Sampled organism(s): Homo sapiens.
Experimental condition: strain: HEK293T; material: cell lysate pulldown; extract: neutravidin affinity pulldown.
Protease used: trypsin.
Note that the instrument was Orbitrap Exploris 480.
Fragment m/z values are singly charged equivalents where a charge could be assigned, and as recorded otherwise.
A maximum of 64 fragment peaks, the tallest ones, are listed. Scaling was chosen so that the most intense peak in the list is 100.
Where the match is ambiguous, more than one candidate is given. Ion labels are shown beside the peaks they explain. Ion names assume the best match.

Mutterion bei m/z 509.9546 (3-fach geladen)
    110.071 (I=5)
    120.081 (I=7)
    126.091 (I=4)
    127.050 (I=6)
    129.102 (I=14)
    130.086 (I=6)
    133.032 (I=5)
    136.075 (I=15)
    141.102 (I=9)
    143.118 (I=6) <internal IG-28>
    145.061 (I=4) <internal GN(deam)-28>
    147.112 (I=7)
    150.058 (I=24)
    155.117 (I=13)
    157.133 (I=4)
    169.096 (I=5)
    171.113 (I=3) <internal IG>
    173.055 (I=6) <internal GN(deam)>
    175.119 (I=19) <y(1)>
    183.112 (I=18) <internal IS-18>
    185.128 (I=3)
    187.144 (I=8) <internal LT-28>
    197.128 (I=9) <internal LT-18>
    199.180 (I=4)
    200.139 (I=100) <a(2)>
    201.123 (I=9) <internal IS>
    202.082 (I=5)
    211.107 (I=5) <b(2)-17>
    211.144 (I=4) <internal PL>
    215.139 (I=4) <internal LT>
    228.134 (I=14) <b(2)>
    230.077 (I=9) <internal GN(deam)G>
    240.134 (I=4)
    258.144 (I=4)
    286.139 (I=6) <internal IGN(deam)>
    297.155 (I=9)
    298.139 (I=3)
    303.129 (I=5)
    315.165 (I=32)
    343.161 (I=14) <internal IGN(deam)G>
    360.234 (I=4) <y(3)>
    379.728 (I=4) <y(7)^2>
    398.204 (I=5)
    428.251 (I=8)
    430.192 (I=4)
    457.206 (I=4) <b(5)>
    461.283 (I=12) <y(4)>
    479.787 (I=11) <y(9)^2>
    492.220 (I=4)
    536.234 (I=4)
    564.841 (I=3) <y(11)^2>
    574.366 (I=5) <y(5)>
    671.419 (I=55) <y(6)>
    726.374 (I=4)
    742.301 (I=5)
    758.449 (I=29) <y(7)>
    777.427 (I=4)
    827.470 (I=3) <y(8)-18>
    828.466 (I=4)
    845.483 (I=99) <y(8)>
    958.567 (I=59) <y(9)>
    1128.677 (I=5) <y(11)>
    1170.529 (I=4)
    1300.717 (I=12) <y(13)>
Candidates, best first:
* NIGN(deam)GIISSPLTGKR	80%